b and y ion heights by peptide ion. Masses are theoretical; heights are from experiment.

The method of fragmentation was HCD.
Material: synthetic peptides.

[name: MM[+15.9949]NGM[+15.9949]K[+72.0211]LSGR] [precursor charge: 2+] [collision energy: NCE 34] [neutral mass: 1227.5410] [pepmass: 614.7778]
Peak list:
- 175.119	12 = y1
- 232.140	29 = y2
- 279.083	48 = b2
- 319.172	81 = y3
- 393.126	8 = b3
- 418.718	3 = y7 2+
- 432.257	52 = y4
- 450.148	4 = b4
- 475.740	4 = y8 2+
- 549.258	13 = y9 2+
- 597.183	5 = b5
- 632.373	42 = y5
- 779.408	11 = y6
- 836.429	40 = y7
- 950.472	100 = y8
- 1097.508	6 = y9
$$$$

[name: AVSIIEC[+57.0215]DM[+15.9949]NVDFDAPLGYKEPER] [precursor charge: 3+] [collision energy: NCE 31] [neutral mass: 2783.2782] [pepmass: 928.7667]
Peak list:
- 171.113	48 = b2
- 175.119	74 = y1
- 258.145	100 = b3
- 304.162	4 = y2
- 371.229	33 = b4
- 401.214	69 = y3
- 484.313	13 = b5
- 530.257	43 = y4
- 544.790	43 = y9 2+
- 580.309	4 = y10 2+
- 613.356	3 = b6
- 637.822	4 = y11 2+
- 658.352	4 = y5
- 711.357	5 = y12 2+
- 768.870	21 = y13 2+
- 818.404	16 = y14 2+
- 821.415	23 = y6
- 875.426	3 = y15 2+
- 878.437	21 = y7
- 948.943	17 = y16 2+
- 1088.573	55 = y9
- 1149.491	3 = b10
- 1159.611	49 = y10
- 1274.638	6 = y11
- 1536.733	4 = y13
$$$$

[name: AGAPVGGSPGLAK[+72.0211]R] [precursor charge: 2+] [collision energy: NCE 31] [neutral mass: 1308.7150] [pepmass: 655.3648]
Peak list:
- 129.066	11 = b2
- 175.119	27 = y1
- 200.103	8 = b3
- 297.156	15 = b4
- 375.235	4 = y2
- 396.224	9 = b5
- 429.246	1 = y8 2+
- 446.272	4 = y3
- 453.246	6 = b6
- 507.291	3 = y10 2+
- 555.817	95 = y11 2+
- 559.356	1 = y4
- 568.309	1 = b13 2+
- 591.336	9 = y12 2+
- 616.378	4 = y5
- 713.430	59 = y6
- 800.462	12 = y7
- 857.484	35 = y8
- 914.505	100 = y9
- 1013.574	29 = y10
- 1110.627	15 = y11
- 1181.664	2 = y12
$$$$

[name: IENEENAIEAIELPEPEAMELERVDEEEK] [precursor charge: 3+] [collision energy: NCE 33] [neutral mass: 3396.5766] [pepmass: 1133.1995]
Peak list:
- 147.113	10 = y1
- 243.134	59 = b2
- 276.155	12 = y2
- 357.177	19 = b3
- 486.219	14 = b4
- 534.241	11 = y4
- 800.342	27 = b7
- 852.393	85 = y14 2+
- 913.426	9 = b8
- 916.915	14 = y15 2+
- 965.441	100 = y16 2+
- 1021.983	33 = y17 2+
- 1086.504	12 = y18 2+
- 1143.046	15 = y19 2+
- 1178.565	15 = y20 2+
- 1243.086	18 = y21 2+
- 1299.628	14 = y22 2+
- 1406.647	12 = y11
- 1477.684	17 = y12
- 1703.779	45 = y14
- 1929.875	48 = y16
$$$$

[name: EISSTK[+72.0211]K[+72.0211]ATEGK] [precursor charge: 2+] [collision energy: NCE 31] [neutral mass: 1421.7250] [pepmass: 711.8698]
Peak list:
- 147.113	80 = y1
- 204.134	93 = y2
- 243.134	54 = b2
- 330.166	22 = b3
- 333.177	29 = y3
- 434.225	64 = y4
- 453.251	19 = y7 2+
- 503.774	24 = y8 2+
- 505.262	84 = y5
- 590.806	2 = y10 2+
- 705.378	83 = y6
- 718.362	19 = b6
- 905.494	54 = y7
- 918.478	1 = b7
- 989.515	8 = b8
- 1006.542	35 = y8
- 1090.563	7 = b9
- 1093.573	57 = y9
- 1180.606	100 = y10
$$$$

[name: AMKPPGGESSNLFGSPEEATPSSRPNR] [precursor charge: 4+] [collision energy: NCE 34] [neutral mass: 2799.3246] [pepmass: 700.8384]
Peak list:
- 175.119	13 = y1
- 203.085	3 = b2
- 329.177	2 = y9 3+
- 331.180	1 = b3
- 386.215	7 = y3
- 407.220	4 = y7 2+
- 428.233	1 = b4
- 447.557	17 = y12 3+
- 457.744	3 = y8 2+
- 476.567	2 = y13 3+
- 493.262	8 = y9 2+
- 528.743	1 = b11 2+
- 542.316	1 = y4
- 557.784	17 = y10 2+
- 585.285	6 = b12 2+
- 622.305	13 = y11 2+
- 639.328	2 = b7
- 649.317	1 = y18 3+
- 670.831	69 = y12 2+
- 714.347	17 = y13 2+
- 721.342	1 = y20 3+
- 742.858	100 = y14 2+
- 768.371	8 = b8
- 791.707	1 = y23 3+
- 813.433	3 = y7
- 816.392	81 = y15 2+
- 824.058	7 = y24 3+
- 855.403	5 = b9
- 872.934	14 = y16 2+
- 910.436	3 = y26 3+
- 914.480	3 = y8
- 929.956	5 = y17 2+
- 942.435	3 = b10
- 973.472	4 = y18 2+
- 1016.988	2 = y19 2+
- 1056.478	14 = b11
- 1169.562	9 = b12
- 1187.057	2 = y23 2+
- 1243.603	2 = y11
$$$$

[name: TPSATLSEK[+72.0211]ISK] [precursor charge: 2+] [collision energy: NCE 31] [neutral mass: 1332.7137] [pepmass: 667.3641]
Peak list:
- 147.113	100 = y1
- 199.108	1 = b2
- 234.145	3 = y2
- 286.140	13 = b3
- 347.229	49 = y3
- 357.177	16 = b4
- 458.225	11 = b5
- 547.345	23 = y4
- 550.795	5 = b10 2+
- 571.309	23 = b6
- 594.311	8 = b11 2+
- 787.383	3 = b8
- 987.499	11 = b9
$$$$

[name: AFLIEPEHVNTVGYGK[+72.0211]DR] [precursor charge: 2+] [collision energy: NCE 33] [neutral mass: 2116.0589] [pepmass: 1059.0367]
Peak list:
- 175.119	26 = y1
- 219.113	73 = b2
- 290.146	3 = y2
- 332.197	82 = b3
- 445.281	9 = b4
- 490.262	3 = y3
- 547.283	10 = y4
- 659.331	26 = y11 2+
- 710.347	4 = y5
- 723.852	3 = y12 2+
- 767.368	30 = y6
- 772.379	38 = y13 2+
- 836.900	3 = y14 2+
- 866.437	14 = y7
- 893.442	4 = y15 2+
- 937.478	8 = b8
- 949.984	4 = y16 2+
- 967.484	16 = y8
- 1081.527	53 = y9
- 1180.596	39 = y10
- 1317.655	23 = y11
- 1446.697	9 = y12
- 1543.750	100 = y13
- 1672.792	21 = y14
- 1785.877	7 = y15
$$$$